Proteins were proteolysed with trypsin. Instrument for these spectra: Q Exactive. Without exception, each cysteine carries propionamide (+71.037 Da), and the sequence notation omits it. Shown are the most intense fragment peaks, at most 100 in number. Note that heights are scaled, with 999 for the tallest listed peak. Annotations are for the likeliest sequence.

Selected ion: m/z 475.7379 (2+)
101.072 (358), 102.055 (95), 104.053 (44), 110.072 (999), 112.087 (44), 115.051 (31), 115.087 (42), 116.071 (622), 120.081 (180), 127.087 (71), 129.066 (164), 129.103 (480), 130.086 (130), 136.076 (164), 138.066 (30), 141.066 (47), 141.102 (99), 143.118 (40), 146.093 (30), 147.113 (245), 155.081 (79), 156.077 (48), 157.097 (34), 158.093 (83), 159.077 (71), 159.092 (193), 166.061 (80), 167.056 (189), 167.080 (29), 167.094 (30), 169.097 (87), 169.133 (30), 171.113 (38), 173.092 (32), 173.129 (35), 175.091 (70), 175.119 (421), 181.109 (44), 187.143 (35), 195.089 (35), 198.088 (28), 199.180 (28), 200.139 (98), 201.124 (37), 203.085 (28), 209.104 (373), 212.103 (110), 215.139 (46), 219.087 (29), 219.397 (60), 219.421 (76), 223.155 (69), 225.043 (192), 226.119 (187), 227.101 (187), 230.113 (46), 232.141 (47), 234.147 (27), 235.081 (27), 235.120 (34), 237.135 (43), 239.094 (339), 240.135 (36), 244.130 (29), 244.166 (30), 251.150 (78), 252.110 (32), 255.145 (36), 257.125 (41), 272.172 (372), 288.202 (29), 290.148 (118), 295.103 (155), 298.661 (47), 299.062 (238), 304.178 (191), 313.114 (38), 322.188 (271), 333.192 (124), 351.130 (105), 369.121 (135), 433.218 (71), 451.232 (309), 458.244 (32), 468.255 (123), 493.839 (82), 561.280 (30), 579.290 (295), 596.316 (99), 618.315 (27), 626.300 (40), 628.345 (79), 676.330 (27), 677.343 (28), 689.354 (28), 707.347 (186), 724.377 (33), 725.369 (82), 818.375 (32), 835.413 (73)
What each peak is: 101.072: Imm-Q | 102.055: Imm-E | 110.072: Imm-H | 116.071: y1 | 181.109: a2 | 209.104: b2 | 226.119: b4++ | 227.101: y2-NH3 | 244.130: y2 | 290.148: b5++ | 304.178: b3-H2O | 322.188: b3 | 433.218: b4-H2O | 451.232: b4 | 561.280: b5-H2O | 579.290: b5 | 707.347: b6 | 818.375: b7-NH3 | 835.413: b7
ID: HALEQQQP
Posterior probability: 99%
Monoisotopic mass: 949.4617 Da
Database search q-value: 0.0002
Precursor neutral mass: 949.461 Da